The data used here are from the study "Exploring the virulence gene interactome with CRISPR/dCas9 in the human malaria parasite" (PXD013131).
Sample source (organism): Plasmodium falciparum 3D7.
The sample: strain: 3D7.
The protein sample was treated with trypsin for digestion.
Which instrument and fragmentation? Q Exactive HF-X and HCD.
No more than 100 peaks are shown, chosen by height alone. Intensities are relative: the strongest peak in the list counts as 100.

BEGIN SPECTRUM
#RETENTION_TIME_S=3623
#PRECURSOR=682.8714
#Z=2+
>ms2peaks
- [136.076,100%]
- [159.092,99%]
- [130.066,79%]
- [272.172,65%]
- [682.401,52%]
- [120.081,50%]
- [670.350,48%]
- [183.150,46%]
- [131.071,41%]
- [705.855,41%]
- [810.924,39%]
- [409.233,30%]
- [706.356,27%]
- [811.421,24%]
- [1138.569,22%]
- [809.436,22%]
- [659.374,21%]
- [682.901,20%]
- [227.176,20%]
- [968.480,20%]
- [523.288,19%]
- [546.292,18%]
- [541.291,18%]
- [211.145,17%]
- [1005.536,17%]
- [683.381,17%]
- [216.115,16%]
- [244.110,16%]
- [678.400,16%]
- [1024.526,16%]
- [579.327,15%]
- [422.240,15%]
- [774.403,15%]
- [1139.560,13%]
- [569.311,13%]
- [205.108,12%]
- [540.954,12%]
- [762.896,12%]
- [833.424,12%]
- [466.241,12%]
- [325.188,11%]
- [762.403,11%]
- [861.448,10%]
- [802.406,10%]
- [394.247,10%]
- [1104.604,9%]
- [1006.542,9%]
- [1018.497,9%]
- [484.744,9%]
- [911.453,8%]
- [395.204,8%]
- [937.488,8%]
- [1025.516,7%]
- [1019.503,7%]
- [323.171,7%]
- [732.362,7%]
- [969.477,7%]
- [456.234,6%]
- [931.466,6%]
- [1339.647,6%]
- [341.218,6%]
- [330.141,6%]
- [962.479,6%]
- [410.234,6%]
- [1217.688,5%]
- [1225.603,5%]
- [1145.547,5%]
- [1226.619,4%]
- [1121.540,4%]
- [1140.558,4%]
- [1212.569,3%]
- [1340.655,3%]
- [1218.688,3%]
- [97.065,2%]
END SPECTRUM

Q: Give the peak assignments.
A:
136.08: Y immonium
227.18: b2
330.14: int. NSQ
341.22: b3
395.20: y3
466.24: y4
579.33: y5
678.40: y6
809.44: y7
937.49: y8
1024.53: y9
1121.54: y10-NH3
1138.57: y10

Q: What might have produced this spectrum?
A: LLNSQMVLAGYR
Confidence in the match: near certain

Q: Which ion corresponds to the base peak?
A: m/z 136.076 corresponds to Y immonium, i.e. the immonium ion of tyrosine.

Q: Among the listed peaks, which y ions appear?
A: y3, y4, y5, y6, y7, y8, y9 and y10.

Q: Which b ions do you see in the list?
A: b2 and b3.